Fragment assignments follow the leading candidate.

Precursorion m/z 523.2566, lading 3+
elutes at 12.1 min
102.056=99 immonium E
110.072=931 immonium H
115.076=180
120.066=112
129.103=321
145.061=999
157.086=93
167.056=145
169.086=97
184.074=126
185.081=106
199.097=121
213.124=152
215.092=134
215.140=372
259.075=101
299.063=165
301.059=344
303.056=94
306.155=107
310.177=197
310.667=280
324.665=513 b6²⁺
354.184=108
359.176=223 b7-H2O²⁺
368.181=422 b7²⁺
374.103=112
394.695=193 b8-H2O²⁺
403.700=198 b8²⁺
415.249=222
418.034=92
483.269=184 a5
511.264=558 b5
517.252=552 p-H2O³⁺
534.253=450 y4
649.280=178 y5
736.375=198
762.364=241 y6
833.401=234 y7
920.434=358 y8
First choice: REPGAHSALDTREE - 90%
Mods: none; Error: +5.9 ppm; Backbone bonds with an ion: 6 of 13; Protein: Secretogranin-1 (Chgb, P16014); Protein positions: 422-435; Neutral mass: 1566.748 Da; Order not fixed by the main ion series: R1-A5, T11-E14

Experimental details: Origin (species): Mus musculus. Conditions of this sample: material: brain; strain: C57BL/KS; genotype: Lepr db/+; health: lean control; time: age 15 weeks. Prep note: protease digestion skipped. Fragmentation type: HCD.